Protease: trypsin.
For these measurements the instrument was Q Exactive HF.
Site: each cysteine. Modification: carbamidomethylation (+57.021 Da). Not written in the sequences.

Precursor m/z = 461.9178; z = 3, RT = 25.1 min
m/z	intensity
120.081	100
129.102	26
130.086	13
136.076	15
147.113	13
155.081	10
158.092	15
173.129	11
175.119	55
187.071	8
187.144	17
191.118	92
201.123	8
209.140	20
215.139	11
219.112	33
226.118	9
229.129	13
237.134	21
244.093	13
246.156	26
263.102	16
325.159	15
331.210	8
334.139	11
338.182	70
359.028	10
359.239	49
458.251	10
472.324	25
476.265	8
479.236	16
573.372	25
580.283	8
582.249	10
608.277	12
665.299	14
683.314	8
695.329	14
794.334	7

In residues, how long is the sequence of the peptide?
Length: 11 residues.

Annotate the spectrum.
m/z 175.119: y1
m/z 338.182: y2
m/z 582.249: y4
m/z 695.329: y5
m/z 237.134: b2
m/z 158.092: y1-NH3
m/z 209.140: a2
m/z 136.076: Imm-Y

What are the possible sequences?
- HVKPQVLEDYR, 0.99
Likely co-fragmented peptide: EGRPGEGETLIAR (3+, m/z 462.24): b2 187.071, y2 246.156, y3 359.239, y4 472.324, y5 573.372, b7 683.314